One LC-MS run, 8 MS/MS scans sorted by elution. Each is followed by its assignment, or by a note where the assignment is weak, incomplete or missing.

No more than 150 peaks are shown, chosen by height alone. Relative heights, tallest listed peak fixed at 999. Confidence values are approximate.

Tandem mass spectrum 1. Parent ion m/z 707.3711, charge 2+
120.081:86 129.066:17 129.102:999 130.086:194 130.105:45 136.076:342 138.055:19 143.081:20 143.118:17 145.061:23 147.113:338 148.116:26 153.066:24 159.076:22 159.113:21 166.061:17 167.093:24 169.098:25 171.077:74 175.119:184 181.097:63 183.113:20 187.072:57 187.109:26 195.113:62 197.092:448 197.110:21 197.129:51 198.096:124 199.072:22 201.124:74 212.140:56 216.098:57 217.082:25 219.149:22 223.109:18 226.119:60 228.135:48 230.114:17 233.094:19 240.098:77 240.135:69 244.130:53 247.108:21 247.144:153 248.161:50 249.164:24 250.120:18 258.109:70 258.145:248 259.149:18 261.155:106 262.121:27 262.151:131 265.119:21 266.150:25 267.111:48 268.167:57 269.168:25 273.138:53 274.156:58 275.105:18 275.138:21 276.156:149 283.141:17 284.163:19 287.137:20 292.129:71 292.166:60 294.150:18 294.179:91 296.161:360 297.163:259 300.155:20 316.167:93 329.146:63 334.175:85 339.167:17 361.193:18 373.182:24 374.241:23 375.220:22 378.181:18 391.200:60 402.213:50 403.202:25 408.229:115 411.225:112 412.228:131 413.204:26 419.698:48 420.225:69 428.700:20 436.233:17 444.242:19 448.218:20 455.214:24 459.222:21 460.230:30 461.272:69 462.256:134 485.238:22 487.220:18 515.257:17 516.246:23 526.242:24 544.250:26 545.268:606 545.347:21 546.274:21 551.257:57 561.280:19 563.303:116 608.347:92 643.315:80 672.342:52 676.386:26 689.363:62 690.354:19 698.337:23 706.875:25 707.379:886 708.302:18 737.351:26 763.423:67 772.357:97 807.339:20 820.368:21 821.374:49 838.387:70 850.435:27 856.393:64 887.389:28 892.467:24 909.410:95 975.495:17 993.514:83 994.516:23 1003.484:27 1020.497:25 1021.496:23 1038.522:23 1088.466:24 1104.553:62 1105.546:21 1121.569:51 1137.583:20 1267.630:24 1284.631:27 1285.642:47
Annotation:
mz,ion
129.102,y1-H2O
136.076,imm Y
147.113,y1
258.145,y2-H2O
130.086,y1-NH3
276.156,y2
462.256,y4
563.303,y5
993.514,y9
420.225,b3
763.423,y7
1104.553,y10-NH3
292.166,b2
274.156,b2-H2O
1121.569,y10
402.213,b3-H2O
1285.642,y11 isotope
130.105,y1-H2O isotope
1284.631,y11
850.435,b7
737.351,b6
676.386,y6
148.116,y1 isotope
1020.497,b9-H2O
403.202,b3-NH3
892.467,y8
994.516,y9 isotope
1038.522,b9
1021.496,b9-H2O isotope
375.220,y3
275.138,b2-NH3
1137.583,b10
561.280,y10^2+
444.242,y4-H2O
259.149,y2-H2O isotope
975.495,y9-H2O
ID: KYQTESLTSVEK isolated at M+1 (0.99)
Order not shown by the fragments: none

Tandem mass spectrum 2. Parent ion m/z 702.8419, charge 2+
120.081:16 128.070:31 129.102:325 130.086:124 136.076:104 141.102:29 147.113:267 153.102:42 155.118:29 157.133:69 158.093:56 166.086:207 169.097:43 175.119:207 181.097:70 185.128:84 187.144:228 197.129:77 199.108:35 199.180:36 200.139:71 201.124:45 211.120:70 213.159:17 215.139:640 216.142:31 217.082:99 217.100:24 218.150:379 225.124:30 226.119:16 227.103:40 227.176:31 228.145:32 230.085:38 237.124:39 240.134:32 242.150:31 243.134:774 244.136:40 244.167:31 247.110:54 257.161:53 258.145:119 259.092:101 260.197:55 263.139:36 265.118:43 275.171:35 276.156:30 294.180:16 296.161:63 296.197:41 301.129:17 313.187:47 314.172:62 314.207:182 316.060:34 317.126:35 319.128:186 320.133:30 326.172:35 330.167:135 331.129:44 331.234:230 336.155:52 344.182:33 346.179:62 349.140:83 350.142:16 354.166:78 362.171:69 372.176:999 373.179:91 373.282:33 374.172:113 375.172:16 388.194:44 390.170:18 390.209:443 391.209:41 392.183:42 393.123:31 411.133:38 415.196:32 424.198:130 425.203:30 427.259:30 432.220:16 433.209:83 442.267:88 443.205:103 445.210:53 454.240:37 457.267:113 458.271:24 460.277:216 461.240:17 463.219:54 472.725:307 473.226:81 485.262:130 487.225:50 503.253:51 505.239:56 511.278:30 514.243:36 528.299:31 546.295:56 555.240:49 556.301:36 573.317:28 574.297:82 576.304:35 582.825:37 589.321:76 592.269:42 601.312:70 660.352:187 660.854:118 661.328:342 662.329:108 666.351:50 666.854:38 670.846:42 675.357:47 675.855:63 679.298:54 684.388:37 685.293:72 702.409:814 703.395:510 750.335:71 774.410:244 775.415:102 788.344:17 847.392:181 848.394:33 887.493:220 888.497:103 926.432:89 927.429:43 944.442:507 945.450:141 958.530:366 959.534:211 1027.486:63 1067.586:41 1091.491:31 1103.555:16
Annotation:
mz,ion
215.139,b2
944.442,y10
390.209,y4
472.725,y10^2+
187.144,a2
175.119,y1
314.207,b3
847.392,y9
945.450,y10 isotope
424.198,y9^2+
926.432,y10-H2O
473.226,y10^2+ isotope
197.129,b2-H2O
750.335,y8
1027.486,y11-CH4SO
505.239,y5
158.093,y1-NH3
679.298,y7
487.225,y5-H2O
555.240,int. PPASSN[+0.9840]
927.429,y10-H2O isotope
670.846,precursor-CH4SO^2+
592.269,y6
296.197,b3-H2O
391.209,y4 isotope
848.394,y9 isotope
415.196,y9-H2O^2+
216.142,b2 isotope
461.240,b4
ID: TLVM[+15.9949]PPASSN[+0.9840]GTGR (0.99)
Precursor error: -1.6 ppm
Order not shown by the fragments: T1-L2, G11-G13

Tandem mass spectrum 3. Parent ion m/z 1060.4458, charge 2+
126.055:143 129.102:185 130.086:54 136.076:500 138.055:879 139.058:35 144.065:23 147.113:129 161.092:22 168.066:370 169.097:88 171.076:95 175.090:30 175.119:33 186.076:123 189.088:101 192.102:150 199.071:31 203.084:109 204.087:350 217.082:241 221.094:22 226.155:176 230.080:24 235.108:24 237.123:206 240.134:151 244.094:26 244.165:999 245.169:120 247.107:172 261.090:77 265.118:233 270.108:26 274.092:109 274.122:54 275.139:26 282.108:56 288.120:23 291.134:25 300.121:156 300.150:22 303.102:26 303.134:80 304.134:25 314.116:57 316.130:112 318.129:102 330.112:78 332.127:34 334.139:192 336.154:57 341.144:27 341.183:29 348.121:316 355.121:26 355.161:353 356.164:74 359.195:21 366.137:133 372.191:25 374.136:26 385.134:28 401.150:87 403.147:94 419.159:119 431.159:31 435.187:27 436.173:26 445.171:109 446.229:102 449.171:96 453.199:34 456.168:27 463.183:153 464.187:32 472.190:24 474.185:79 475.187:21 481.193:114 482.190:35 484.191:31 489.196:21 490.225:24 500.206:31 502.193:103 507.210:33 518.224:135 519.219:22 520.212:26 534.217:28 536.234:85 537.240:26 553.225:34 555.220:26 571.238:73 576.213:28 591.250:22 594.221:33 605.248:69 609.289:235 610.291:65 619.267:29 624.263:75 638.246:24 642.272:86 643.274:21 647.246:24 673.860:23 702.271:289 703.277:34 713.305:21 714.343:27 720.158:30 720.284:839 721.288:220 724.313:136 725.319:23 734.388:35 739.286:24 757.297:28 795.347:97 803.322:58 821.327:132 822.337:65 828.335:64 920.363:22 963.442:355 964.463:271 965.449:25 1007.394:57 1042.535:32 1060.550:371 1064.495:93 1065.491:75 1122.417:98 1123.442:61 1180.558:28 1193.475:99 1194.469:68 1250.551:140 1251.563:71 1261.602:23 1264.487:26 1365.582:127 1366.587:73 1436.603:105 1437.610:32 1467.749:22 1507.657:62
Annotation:
mz,ion
244.165,y2
136.076,imm Y
963.442,y9
355.161,int. PAAD
348.121,int. SEM
609.289,y5
265.118,b2
237.123,a2
334.139,b3-H2O
129.102,y1-H2O
226.155,y2-H2O
247.107,b2-H2O
300.121,int. SDP
463.183,b4-H2O
240.134,int. PAA
1250.551,y12
724.313,y6
518.224,int. PAADY
147.113,y1
1365.582,y13
245.169,y2 isotope
419.159,int. SEMA
481.193,b4
318.129,int. TSE
446.229,y4
795.347,y7
449.171,int. TSEM
403.147,int. DGET
1064.495,y10
330.112,int. SEM-H2O
1065.491,y10 isotope
356.164,int. PAAD isotope
1366.587,y13 isotope
1251.563,y12 isotope
610.291,y5 isotope
1507.657,y15
314.116,int. EMA-H2O
282.108,int. SDP-H2O
274.122,int. MAA
130.086,y1-NH3
453.199,a4
332.127,int. EMA
594.221,b5-H2O
464.187,b4-H2O isotope
341.183,y3-H2O
270.108,int. GET-H2O
244.094,int. ADG
725.319,y6 isotope
288.120,int. GET
359.195,y3
ID: YTSEMAADGETPAADYSDPK isolated at M+1 (0.99)
Order not shown by the fragments: Y1-T2, S3-E4, G9-E10, P12-A13

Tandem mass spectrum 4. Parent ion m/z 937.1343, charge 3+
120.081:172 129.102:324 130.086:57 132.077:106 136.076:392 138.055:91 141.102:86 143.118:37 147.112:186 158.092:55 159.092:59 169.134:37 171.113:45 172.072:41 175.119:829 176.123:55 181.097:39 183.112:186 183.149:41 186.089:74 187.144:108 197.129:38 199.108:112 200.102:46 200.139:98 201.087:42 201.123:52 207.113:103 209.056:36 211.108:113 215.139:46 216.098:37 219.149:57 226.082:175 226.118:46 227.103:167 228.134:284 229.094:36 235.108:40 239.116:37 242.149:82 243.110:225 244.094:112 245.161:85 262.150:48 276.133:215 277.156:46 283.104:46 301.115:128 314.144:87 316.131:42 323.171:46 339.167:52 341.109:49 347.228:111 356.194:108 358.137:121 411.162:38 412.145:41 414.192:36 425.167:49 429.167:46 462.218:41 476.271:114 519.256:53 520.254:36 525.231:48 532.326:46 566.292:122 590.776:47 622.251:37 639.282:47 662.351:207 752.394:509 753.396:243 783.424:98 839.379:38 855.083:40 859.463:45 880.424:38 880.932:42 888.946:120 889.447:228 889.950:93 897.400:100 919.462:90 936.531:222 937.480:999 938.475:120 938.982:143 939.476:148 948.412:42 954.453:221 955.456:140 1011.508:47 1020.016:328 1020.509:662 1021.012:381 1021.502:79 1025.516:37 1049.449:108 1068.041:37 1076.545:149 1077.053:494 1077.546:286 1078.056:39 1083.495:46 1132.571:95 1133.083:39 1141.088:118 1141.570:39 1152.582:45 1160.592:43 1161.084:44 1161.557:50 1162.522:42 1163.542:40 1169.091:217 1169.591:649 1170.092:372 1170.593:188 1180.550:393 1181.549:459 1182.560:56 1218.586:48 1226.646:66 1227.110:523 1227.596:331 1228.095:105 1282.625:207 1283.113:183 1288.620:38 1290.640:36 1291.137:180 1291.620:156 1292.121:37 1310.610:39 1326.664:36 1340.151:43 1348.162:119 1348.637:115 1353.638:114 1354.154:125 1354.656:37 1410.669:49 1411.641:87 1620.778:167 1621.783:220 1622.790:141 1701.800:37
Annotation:
mz,ion
175.119,y1
1020.509,y17^2+ isotope
1169.591,y20^2+
1227.110,y21^2+
752.394,y6
1077.053,y18^2+ isotope
1181.549,y10 isotope
1180.550,y10
136.076,imm Y
1021.012,y17^2+ 2nd isotope
1170.092,y20^2+ isotope
1020.016,y17^2+
1077.546,y18^2+ 2nd isotope
228.134,b2
753.396,y6 isotope
889.447,y15^2+ isotope
243.110,int. NQ
954.453,y8
1621.783,y14 isotope
1282.625,y22-NH3^2+
1170.593,y20^2+ 2nd isotope
1291.137,y22^2+
227.103,int. EP
1620.778,y14
1076.545,y18^2+
1622.790,y14 2nd isotope
955.456,y8 isotope
301.115,int. QDG
566.292,y4
358.137,int. NQD
888.946,y15^2+
1348.162,y23^2+
1141.088,y19^2+
211.108,b2-NH3
199.108,int. EP-CO
244.094,int. QD
187.144,int. IT-CO
356.194,b3
200.139,a2
1132.571,y19-NH3^2+
889.950,y15^2+ 2nd isotope
919.462,b16-NH3^2+
1182.560,y10 2nd isotope
158.092,y1-NH3
176.123,y1 isotope
339.167,b3-NH3
1410.669,y12
1218.586,y21-NH3^2+
639.282,b6-H2O
590.776,y10^2+
1011.508,y17-NH3^2+
215.139,int. IT
532.326,int. IYVR
1083.495,y9
277.156,int. IY
1161.084,y20-H2O^2+ isotope
1160.592,y20-H2O^2+
1162.522,y10-H2O
880.932,y15-NH3^2+ isotope
1163.542,y10-NH3
1078.056,y18^2+ 3rd isotope
1133.083,y19-NH3^2+ isotope
880.424,y15-NH3^2+
197.129,int. IT-H2O
216.098,int. QD-CO
1068.041,y18-NH3^2+
ID: INQDGQ[+0.9840]IYVRPITEPESDSVYLDR isolated at M+1 (0.55); alternatively INQDGQIYVRPITEPESDSVYLDR isolated at M+2 (0.35)

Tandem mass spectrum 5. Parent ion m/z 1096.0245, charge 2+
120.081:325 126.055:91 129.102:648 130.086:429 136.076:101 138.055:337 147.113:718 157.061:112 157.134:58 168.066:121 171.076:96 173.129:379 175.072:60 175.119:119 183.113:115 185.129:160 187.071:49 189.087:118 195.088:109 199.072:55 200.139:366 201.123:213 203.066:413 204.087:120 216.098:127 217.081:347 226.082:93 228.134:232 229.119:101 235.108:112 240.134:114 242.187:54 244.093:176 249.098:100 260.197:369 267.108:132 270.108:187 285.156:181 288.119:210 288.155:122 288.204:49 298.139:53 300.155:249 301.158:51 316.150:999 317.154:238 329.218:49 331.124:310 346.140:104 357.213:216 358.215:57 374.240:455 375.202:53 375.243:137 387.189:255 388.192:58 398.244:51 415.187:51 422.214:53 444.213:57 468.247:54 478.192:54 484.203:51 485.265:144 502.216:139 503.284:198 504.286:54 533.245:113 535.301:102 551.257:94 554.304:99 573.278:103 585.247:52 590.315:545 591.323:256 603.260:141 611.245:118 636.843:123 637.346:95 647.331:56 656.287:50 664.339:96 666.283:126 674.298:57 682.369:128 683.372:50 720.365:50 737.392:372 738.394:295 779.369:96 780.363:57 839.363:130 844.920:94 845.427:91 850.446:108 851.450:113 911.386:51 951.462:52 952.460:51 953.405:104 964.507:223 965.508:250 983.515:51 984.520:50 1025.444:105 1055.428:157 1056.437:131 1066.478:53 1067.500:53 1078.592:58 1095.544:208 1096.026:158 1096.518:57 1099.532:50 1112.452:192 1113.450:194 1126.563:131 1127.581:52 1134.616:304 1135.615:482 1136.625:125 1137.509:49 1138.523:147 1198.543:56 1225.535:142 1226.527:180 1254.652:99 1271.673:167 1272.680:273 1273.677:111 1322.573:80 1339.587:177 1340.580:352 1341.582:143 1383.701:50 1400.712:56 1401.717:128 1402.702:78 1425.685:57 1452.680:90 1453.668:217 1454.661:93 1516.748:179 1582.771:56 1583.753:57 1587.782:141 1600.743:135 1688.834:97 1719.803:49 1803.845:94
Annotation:
mz,ion
316.150,b3
147.113,y1
129.102,y1-H2O
590.315,y5
1135.615,y10
374.240,y3
130.086,y1-NH3
203.066,b2
737.392,y6
260.197,y2
200.139,int. NL-CO
1340.580,b13
217.081,int. DT
120.081,imm F
331.124,int. SEN
738.394,y6 isotope
1272.680,y11
591.323,y5 isotope
387.189,b4
965.508,y8
300.155,int. DLA
317.154,b3 isotope
228.134,int. NL
1453.668,b14
357.213,y3-NH3
201.123,int. DL-CO
288.119,int. ADT
503.284,y4
1113.450,b11 isotope
1112.452,b11
270.108,int. ADT-H2O
1226.527,b12 isotope
1516.748,y13
244.093,int. EN
185.129,int. LA
1055.428,b10
485.265,y4-H2O
1341.582,b13 isotope
1225.535,b12
603.260,b6
1587.782,y14
502.216,b5
375.243,y3 isotope
1600.743,b15
267.108,int. EH
1056.437,b10 isotope
1401.717,y12
216.098,int. EN-CO
1136.625,y10 isotope
636.843,y11^2+
288.155,a3
189.087,int. DT-CO
235.108,int. FS
1273.677,y11 isotope
195.088,int. HG
573.278,y5-NH3
229.119,int. DL
249.098,int. EH-H2O
1254.652,y11-H2O
1688.834,y15
637.346,y11^2+ isotope
844.920,y15^2+
1803.845,y16
1454.661,b14 isotope
226.082,int. EN-H2O
845.427,y15^2+ isotope
1322.573,b13-H2O
175.072,a2
1078.592,y9
157.134,int. LA-CO
388.192,b4 isotope
444.213,int. SENL
674.298,b7
358.215,y3-NH3 isotope
199.072,int. DT-H2O
242.187,y2-H2O
504.286,y4 isotope
298.139,b3-H2O
585.247,b6-H2O
415.187,int. DLAD
301.158,int. DLA isotope
484.203,b5-H2O
720.365,y6-NH3
656.287,b7-H2O
1383.701,y12-H2O
187.071,int. AD
ID: SDLADTADEHGIN[+0.9840]IFSENLK isolated at M+1 (0.90)
Order not shown by the fragments: S1-D2

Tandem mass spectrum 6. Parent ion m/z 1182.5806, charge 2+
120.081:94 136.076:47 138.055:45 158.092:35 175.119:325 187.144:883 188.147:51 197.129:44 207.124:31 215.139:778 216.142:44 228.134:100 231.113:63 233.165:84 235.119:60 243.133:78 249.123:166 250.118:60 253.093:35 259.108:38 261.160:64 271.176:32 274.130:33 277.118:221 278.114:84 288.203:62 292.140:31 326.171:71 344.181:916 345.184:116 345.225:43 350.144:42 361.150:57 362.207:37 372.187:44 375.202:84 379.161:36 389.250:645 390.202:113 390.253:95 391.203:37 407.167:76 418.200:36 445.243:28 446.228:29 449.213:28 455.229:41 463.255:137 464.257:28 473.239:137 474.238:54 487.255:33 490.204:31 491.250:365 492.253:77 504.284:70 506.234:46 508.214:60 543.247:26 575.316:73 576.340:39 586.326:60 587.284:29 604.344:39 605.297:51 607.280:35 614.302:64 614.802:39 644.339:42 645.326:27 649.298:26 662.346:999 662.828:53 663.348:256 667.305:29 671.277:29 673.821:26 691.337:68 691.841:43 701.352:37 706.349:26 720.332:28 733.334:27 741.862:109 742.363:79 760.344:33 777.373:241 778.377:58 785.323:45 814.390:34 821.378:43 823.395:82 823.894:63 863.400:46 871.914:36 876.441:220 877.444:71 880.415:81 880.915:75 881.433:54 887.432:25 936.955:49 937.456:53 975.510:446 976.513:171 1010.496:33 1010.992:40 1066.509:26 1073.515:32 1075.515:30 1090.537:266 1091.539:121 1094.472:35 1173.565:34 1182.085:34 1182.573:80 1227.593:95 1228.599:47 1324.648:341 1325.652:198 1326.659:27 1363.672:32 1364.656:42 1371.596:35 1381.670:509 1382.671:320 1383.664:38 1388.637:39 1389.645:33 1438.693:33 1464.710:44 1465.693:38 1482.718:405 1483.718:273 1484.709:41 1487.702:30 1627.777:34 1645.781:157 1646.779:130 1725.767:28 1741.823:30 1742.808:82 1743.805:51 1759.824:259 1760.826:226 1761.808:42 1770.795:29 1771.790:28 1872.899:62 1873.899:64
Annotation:
mz,ion
662.346,y6
344.181,b3
187.144,a2
215.139,b2
389.250,y3
1381.670,y13
975.510,y9
1482.718,y14
491.250,b4
1324.648,y12
175.119,y1
1382.671,y13 isotope
1483.718,y14 isotope
1090.537,y10
1759.824,y16
663.348,y6 isotope
777.373,y7
1760.826,y16 isotope
277.118,int. EF
876.441,y8
1325.652,y12 isotope
976.513,y9 isotope
249.123,int. EF-CO
1645.781,y15
463.255,a4
473.239,b4-H2O
1646.779,y15 isotope
1091.539,y10 isotope
345.184,b3 isotope
390.202,int. IEF
741.862,y14^2+
228.134,int. IN
1227.593,y11
390.253,y3 isotope
120.081,imm F
233.165,int. FI-CO
278.114,int. NY
375.202,int. FIN
1742.808,y16-NH3
823.395,y15^2+
880.415,y16^2+
742.363,y14^2+ isotope
243.133,int. IE
492.253,b4 isotope
407.167,int. GPHD
880.915,y16^2+ isotope
575.316,y5
877.444,y8 isotope
326.171,b3-H2O
691.337,y13^2+
261.160,int. FI
614.302,y11^2+
1873.899,y17 isotope
823.894,y15^2+ isotope
1872.899,y17
288.203,y2
586.326,b5-H2O
250.118,int. NY-CO
235.119,int. PH
778.377,y7 isotope
361.150,int. NYT-H2O
881.433,b7
474.238,b4-H2O isotope
937.456,y17^2+ isotope
662.828,y12^2+
188.147,a2 isotope
1743.805,y16-NH3 isotope
605.297,y11-H2O^2+
936.955,y17^2+
1228.599,y11 isotope
136.076,imm Y
216.142,b2 isotope
1464.710,y14-H2O
197.129,b2-H2O
691.841,y13^2+ isotope
350.144,int. PHD
1364.656,y13-NH3
644.339,y6-H2O
1484.709,y14 2nd isotope
1010.992,y18^2+ isotope
614.802,y11^2+ isotope
1388.637,b12
1383.664,y13 2nd isotope
1465.693,y14-NH3
259.108,int. EF-H2O
701.352,b6-NH3
391.203,int. IEF isotope
379.161,int. NYT
158.092,y1-NH3
253.093,int. HD
1173.565,precursor-NH3^2+
814.390,y15-H2O^2+
1627.777,y15-H2O
1182.085,precursor^2+
1389.645,b12 isotope
487.255,y4-NH3
760.344,y7-NH3
1010.496,y18^2+
1363.672,y13-H2O
1073.515,y10-NH3
271.176,y2-NH3
207.124,int. PH-CO
292.140,int. GPH
1741.823,y16-H2O
449.213,int. PHDV
464.257,a4 isotope
645.326,y6-NH3
1326.659,y12 2nd isotope
1066.509,y19-NH3^2+
ID: TIEFINYTGPHDVVDSADTIR isolated at M+1 (0.99)
Order not shown by the fragments: T1-I2, A17-D18

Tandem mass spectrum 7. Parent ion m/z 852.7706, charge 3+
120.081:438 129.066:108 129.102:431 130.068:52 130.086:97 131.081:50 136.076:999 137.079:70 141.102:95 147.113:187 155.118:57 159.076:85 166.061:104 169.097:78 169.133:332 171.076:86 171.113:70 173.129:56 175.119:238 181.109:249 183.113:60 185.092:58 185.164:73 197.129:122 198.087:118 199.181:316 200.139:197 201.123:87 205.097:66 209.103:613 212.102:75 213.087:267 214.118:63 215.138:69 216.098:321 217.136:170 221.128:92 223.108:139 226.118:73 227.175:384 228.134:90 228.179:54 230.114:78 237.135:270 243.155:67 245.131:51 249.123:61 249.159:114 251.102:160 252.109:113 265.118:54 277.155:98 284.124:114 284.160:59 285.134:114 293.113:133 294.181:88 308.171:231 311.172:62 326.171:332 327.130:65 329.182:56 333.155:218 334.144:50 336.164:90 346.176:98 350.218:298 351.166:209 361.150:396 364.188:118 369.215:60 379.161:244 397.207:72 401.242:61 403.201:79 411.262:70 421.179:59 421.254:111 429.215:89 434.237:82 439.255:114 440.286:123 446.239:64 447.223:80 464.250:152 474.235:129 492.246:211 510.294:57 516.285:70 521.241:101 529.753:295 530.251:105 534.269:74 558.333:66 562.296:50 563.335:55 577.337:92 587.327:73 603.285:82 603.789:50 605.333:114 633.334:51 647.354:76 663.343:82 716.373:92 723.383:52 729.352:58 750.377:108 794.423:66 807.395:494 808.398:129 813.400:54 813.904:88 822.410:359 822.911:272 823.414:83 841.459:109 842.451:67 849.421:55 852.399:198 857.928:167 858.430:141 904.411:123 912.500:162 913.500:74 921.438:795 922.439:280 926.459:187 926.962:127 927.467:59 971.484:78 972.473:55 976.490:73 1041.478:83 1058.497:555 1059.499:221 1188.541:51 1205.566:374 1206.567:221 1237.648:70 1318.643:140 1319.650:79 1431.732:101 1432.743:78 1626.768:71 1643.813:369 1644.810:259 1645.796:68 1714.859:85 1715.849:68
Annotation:
mz,ion
136.076,imm Y
921.438,y9
209.103,int. HA
1058.497,y10
807.395,y8
120.081,imm F
361.150,b4-H2O
227.175,int. IL
1205.566,y11
1643.813,y15
822.410,y15^2+
326.171,int. PDL
216.098,b3
199.181,int. IL-CO
350.218,int. LVH
529.753,y10^2+
922.439,y9 isotope
822.911,y15^2+ isotope
237.135,int. VH
213.087,int. PD
1644.810,y15 isotope
181.109,int. HA-CO
379.161,b4
175.119,y1
308.171,int. VHA
1059.499,y10 isotope
1206.567,y11 isotope
492.246,b5
351.166,a4
926.459,y17^2+
857.928,y16^2+
912.500,b9
251.102,int. SY
464.250,a5
858.430,y16^2+ isotope
1318.643,y12
223.108,int. SY-CO
474.235,b5-H2O
808.398,y8 isotope
926.962,y17^2+ isotope
904.411,y9-NH3
364.188,int. SYI
198.087,b3-H2O
439.255,int. PDLL
249.159,int. YI-CO
285.134,int. FH
605.333,b6
284.124,int. APD
252.109,int. HN
421.254,int. LVHA
841.459,b8
129.066,b2
750.377,y7
530.251,y10^2+ isotope
1431.732,y13
521.241,y10-NH3^2+
346.176,int. SYI-H2O
277.155,int. YI
141.102,int. AP-CO
577.337,a6
716.373,y13^2+
813.904,y15-NH3^2+
1714.859,y16
159.076,int. AS
823.414,y15^2+ 2nd isotope
1041.478,y10-NH3
603.285,y11^2+
434.237,y4
663.343,y6
1319.650,y12 isotope
1432.743,y13 isotope
169.097,int. AP
230.114,int. TQ
212.102,int. TQ-H2O
913.500,b9 isotope
397.207,int. APDL
137.079,imm Y isotope
1237.648,b12
1715.849,y16 isotope
927.467,y17^2+ 2nd isotope
185.092,int. PD-CO
849.421,y16-NH3^2+
228.179,int. IL isotope
813.400,y15-H2O^2+
723.383,int. PDLLFH
1188.541,y11-NH3
562.296,y5
131.081,int. AS-CO
603.789,y11^2+ isotope
ID: GASYILVHAPDLLFHNGSTQTGTR isolated at M+1 (0.99)
Order not shown by the fragments: G1-A2, P10-D11, T21-T23

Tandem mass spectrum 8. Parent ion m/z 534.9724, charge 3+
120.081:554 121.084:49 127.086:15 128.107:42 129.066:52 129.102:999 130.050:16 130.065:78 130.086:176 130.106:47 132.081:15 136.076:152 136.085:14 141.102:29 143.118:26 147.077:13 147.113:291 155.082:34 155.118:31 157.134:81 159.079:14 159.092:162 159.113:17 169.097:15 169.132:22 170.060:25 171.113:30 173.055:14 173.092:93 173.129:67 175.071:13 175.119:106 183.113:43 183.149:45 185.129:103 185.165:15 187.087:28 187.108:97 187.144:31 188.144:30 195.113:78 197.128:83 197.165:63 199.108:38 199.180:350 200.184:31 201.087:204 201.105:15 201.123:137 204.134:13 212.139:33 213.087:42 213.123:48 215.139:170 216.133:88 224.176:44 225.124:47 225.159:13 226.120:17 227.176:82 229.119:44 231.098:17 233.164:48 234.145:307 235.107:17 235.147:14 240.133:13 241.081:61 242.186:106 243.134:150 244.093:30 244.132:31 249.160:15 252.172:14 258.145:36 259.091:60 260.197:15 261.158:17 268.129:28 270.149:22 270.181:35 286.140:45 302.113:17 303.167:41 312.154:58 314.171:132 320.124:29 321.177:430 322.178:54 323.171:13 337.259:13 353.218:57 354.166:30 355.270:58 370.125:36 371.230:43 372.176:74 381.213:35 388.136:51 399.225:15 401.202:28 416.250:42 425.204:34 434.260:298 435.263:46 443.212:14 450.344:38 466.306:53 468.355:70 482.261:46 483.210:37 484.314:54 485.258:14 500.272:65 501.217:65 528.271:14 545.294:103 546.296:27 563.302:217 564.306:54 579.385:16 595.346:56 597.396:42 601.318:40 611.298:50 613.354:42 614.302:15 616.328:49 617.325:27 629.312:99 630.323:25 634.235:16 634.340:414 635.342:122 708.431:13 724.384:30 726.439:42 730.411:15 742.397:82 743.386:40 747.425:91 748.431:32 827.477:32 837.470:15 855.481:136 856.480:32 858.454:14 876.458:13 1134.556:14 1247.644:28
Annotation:
mz,ion
129.102,y1-H2O
321.177,y3
634.340,y6
199.180,a2
234.145,y2
434.260,y4
147.113,y1
563.302,y5
130.086,y1-NH3
855.481,b7
314.171,int. ELA
635.342,y6 isotope
545.294,y5-H2O
747.425,y7
216.133,y2-H2O
227.176,b2
372.176,int. LEE
468.355,b4
500.272,int. KLEE
501.217,int. LEEE
355.270,b3
353.218,int. KLE-H2O
564.306,y5 isotope
322.178,y3 isotope
484.314,int. LKLE
388.136,int. EEE
616.328,y6-H2O
435.263,y4 isotope
371.230,int. KLE
726.439,b6
416.250,y4-H2O
597.396,b5
303.167,y3-H2O
450.344,b4-H2O
370.125,int. EEE-H2O
748.431,y7 isotope
856.480,b7 isotope
200.184,a2 isotope
354.166,int. LEE-H2O
1247.644,y11
401.202,int. AELS
546.296,y5-H2O isotope
169.132,b3-H2O^2+
579.385,b5-H2O
837.470,b7-H2O
1134.556,y10
858.454,y8-H2O
443.212,int. EELA
235.147,y2 isotope
708.431,b6-H2O
337.259,b3-H2O
ID: LLKLEEELAELSSK isolated at M+1 (0.99)
Order not shown by the fragments: none

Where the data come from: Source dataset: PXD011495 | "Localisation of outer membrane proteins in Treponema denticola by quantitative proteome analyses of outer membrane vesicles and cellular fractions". The origin of the sample is Treponema denticola ATCC 35405. Label-free proteomics of Treponema denticola outer membrane vesicles and cellular fractions to localise outer membrane proteins and lipoproteins. Whole cell samples are compared with other fractions across replicates. Sample details: strain: ATCC 35405. Protein cleavage by trypsin. The instrument in this experiment was Q Exactive.